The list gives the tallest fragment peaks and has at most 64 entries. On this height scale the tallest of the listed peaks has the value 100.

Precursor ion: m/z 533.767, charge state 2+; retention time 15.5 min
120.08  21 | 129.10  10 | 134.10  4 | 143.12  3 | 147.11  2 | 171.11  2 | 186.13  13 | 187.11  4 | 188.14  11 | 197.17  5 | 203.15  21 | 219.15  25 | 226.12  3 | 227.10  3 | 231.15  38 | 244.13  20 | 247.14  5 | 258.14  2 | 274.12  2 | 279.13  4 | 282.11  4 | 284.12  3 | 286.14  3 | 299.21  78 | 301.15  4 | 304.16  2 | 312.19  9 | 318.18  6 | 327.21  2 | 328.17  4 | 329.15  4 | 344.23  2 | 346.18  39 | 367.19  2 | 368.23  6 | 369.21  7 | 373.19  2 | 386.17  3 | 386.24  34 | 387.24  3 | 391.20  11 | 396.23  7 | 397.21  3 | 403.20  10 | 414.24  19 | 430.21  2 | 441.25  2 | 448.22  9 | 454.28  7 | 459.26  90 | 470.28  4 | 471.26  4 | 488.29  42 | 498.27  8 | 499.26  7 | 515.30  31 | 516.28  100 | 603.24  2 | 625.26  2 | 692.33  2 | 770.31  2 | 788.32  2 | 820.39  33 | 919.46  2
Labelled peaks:
ion	m/z
y1 +K	147.11
y6	692.33
y8 +GA	820.39
y9 +V	919.46
b2 +FV	247.14
b3 +G	304.16
y1-18	129.10
a2	219.15
imm F	120.08
Likeliest peptide: FVGAEDMVAK, probability 55%
Measured neutral mass: 1065.519 Da

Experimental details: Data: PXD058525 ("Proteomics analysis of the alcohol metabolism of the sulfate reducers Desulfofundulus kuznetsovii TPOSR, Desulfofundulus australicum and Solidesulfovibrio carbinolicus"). Conditions of this sample: organism: Desulfofundulus kuznetsovii; strain: TPOSR; material: cells; genotype: wild type; treatment: electron donor: lactate (control); dose: 20 mM; time: mid-exponential phase; setting: 55 °C. The digestion used trypsin. The fragmentation method was HCD, and the measurements were made on Orbitrap Exploris 480.